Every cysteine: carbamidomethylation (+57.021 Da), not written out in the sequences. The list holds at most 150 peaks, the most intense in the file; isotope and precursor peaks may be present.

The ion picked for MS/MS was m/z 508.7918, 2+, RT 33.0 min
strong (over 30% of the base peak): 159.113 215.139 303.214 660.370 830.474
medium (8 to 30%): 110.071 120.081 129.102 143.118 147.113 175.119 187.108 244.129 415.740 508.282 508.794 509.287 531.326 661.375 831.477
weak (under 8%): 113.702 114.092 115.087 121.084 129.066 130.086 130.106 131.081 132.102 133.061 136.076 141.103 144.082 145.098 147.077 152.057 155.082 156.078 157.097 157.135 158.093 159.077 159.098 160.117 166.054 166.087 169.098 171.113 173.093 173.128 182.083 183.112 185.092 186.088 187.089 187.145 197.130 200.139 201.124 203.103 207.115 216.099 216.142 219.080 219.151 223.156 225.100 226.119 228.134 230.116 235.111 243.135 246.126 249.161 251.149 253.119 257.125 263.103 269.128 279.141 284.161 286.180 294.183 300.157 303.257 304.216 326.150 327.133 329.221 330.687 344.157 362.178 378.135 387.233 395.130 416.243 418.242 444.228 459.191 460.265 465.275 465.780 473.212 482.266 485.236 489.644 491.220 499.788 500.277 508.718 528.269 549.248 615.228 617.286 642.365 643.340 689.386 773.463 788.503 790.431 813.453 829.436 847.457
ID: SVGIELDKR (confidence 99%)
Mods: none; Bonds covered: 8 of 8; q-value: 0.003; Species: Danio rerio; Peptide ends: one end was not made by the enzyme; Stretches of unproven order: none
Assigned peaks: y7 at 830.47, a2 at 159.11, y5 at 660.37, y2 at 303.21, int. IE-CO at 215.14, y7 M+1 at 831.48, int. VG-CO at 129.10, int. GI-CO at 143.12, b3 at 244.13, y7²⁺ at 415.74, b2 at 187.11, y4 at 531.33, y1 at 175.12, precursor²⁺ at 508.79, y5 M+1 at 661.38, int. GI at 171.11, y7²⁺ M+1 at 416.24, y8²⁺ at 465.28, y3 at 418.24, int. IE at 243.14, y7-NH3 at 813.45, b3-H2O at 226.12, a2 M+1 at 160.12, int. IE-CO M+1 at 216.14, y2 M+1 at 304.22, y5-NH3 at 643.34, y5²⁺ at 330.69, y8²⁺ M+1 at 465.78, int. GIE at 300.16, b2-H2O at 169.10, int. VG-CO M+1 at 130.11, y6²⁺ at 387.23, precursor-NH3²⁺ at 500.28, precursor-H2O²⁺ at 499.79, int. VG at 157.10, y1-NH3 at 158.09

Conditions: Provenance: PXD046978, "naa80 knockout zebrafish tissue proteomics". Origin (species): Danio rerio. Conditions of this sample: material: gut; genotype: wild type. Enzyme used for proteolysis: trypsin. For these measurements the instrument was Orbitrap Exploris 480 and fragmentation was done by HCD.